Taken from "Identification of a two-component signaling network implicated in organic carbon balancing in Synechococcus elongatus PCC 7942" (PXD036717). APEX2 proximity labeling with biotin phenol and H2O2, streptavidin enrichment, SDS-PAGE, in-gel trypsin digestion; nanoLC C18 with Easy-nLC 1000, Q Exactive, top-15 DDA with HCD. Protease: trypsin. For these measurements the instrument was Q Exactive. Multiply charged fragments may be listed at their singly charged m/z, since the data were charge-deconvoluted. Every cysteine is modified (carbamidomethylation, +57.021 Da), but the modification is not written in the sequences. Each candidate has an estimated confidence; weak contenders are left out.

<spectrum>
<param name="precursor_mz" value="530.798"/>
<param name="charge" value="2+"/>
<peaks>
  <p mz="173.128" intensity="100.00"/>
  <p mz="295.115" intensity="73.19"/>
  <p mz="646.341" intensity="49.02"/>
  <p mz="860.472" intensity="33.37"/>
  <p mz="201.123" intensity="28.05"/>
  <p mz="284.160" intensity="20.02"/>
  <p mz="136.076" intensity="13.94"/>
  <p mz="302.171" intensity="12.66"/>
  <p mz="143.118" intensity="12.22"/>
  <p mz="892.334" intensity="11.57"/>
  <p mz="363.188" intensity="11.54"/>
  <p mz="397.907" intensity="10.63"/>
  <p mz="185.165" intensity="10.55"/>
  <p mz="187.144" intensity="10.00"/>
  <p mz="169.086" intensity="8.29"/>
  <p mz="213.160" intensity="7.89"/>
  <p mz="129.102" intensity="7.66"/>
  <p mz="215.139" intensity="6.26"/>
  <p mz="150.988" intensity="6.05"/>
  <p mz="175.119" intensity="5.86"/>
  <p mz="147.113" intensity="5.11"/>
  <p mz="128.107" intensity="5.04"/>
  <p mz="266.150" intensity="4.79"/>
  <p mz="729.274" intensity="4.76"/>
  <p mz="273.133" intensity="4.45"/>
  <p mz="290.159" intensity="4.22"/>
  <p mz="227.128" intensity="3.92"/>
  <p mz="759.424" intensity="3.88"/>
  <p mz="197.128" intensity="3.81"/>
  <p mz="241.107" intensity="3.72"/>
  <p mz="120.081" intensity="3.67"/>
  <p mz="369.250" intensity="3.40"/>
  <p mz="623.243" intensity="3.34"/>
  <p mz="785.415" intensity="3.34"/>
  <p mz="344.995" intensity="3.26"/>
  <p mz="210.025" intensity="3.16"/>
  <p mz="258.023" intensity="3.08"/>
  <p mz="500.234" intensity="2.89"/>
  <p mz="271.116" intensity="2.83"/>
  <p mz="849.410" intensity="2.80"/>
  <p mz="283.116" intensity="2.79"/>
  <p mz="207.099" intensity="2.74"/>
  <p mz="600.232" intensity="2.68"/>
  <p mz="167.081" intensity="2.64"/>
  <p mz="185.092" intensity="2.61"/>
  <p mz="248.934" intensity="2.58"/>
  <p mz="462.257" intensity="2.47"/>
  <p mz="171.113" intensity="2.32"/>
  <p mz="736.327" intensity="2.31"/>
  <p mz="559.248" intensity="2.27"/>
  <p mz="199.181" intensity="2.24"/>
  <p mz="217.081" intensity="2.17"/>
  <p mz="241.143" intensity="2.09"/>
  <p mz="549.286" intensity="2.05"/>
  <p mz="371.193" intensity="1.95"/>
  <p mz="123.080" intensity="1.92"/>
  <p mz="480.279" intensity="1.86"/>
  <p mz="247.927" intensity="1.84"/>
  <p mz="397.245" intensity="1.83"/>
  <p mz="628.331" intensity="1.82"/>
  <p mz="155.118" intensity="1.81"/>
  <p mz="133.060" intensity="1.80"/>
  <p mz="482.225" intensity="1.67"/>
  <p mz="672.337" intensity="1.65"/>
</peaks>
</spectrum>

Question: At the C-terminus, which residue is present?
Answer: Lysine (K).

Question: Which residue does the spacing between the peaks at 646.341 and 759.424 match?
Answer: A gap of 113.083 fits leucine or isoleucine (L/I), residue mass 113.084.

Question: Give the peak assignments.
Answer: y1-H2O+ (129.102), y1+ (147.113), int. PS-H2O (167.081), a2+ (173.128), int. PS (185.092), int. TL-CO (187.144), int. TL-H2O (197.128), b2+ (201.123), int. TL (215.139), int. SE (217.081), b3-H2O+ (284.160), b3+ (302.171), y3+ (363.188), int. PSVS (371.193), b4-H2O+ (397.245), y4+ (462.257), y9++ (480.279), int. PSVSE (500.234), y5+ (549.286), y6-H2O+ (628.331), y6+ (646.341), y7+ (759.424), y8+ (860.472)

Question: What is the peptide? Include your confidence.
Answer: TVTLPSVSEK (confidence 99%)